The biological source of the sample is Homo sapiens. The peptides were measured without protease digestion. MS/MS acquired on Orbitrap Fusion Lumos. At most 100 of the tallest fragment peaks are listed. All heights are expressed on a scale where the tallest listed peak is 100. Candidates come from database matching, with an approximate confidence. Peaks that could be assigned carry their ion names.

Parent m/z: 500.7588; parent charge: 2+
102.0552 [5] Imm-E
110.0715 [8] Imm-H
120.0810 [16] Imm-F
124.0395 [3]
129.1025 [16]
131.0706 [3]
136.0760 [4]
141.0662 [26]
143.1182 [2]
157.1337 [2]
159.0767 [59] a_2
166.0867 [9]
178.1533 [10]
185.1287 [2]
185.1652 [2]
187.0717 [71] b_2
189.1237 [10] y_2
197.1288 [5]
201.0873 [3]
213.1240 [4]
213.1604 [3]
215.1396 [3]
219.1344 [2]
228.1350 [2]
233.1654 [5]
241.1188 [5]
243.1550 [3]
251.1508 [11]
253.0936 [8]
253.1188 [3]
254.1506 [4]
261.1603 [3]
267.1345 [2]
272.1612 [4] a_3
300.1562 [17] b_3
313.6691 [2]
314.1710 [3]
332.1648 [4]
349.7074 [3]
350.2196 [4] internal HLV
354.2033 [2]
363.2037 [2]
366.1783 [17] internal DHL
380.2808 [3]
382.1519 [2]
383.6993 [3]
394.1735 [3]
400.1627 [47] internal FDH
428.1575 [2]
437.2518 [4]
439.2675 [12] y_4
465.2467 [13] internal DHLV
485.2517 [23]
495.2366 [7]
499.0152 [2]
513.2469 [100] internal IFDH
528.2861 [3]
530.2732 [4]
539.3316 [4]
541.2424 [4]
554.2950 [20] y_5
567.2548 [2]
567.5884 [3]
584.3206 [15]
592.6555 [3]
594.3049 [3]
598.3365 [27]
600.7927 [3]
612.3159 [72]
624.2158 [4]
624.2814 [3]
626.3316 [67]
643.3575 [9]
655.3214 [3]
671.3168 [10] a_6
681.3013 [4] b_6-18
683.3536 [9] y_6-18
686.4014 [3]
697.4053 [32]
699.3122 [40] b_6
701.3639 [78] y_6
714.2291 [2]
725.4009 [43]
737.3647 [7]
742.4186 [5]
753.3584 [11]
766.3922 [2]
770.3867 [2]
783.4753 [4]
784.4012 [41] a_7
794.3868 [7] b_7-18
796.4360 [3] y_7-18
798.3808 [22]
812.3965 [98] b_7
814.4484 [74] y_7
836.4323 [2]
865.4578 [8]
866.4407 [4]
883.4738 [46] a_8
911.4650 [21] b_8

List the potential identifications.
GEIFDHLVA (0.99)

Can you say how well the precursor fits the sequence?
Theoretical m/z 500.7585; mass error +0.5 ppm.

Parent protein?
Serine/threonine-protein kinase SIK3 (SIK3, Q9Y2K2), residues 148 to 156.

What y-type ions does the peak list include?
y2, y4, y5, y6 and y7.

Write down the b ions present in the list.
b2, b3, b6, b7 and b8.